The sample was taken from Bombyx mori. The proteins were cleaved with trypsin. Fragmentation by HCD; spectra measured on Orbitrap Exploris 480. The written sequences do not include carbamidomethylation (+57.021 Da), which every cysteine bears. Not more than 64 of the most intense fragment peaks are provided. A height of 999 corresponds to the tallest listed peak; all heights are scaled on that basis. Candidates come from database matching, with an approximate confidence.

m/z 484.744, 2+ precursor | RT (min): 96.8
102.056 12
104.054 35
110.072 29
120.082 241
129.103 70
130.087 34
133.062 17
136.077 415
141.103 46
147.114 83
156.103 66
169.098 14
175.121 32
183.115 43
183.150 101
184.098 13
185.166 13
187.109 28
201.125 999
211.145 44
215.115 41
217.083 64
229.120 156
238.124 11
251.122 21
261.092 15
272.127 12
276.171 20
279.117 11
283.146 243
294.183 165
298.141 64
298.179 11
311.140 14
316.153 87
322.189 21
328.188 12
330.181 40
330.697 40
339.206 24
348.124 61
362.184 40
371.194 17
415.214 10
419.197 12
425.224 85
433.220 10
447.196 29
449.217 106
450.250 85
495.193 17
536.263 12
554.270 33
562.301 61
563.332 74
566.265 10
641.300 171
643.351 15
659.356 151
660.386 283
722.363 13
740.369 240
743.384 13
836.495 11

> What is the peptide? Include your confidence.
DIVSEMFK
How sure: confident, 99%

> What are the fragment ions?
{"147.114": "y1 +K", "294.183": "y2 +F", "425.224": "y3 +M", "554.270": "y4 +E", "641.300": "y5 +S", "740.369": "y6 +V", "229.120": "b2 +DI", "328.188": "b3 +V", "129.103": "y1-H2O", "130.087": "y1-NH3", "276.171": "y2-H2O", "722.363": "y6-H2O", "201.125": "a2", "169.098": "internal VS-H2O", "187.109": "internal VS", "217.083": "internal SE", "251.122": "internal MF-CO", "261.092": "internal EM", "279.117": "internal MF", "298.141": "internal VSE-H2O", "316.153": "internal VSE", "348.124": "internal SEM", "447.196": "internal VSEM", "495.193": "internal SEMF", "102.056": "imm(E)", "104.054": "imm(M)", "120.082": "imm(F)"}

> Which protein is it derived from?
NSFL1 cofactor p47 (A0A8R2M8Q0), residues 135 to 142; the same sequence is also encoded elsewhere (other genes: 1).

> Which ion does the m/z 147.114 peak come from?
m/z 147.114 represents y1, namely the last residue (K), charge 1+.

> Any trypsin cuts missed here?
None were missed.

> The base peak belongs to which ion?
m/z 201.125 is assigned as a2, that is, the first 2 residues (DI), charge 1+, minus CO.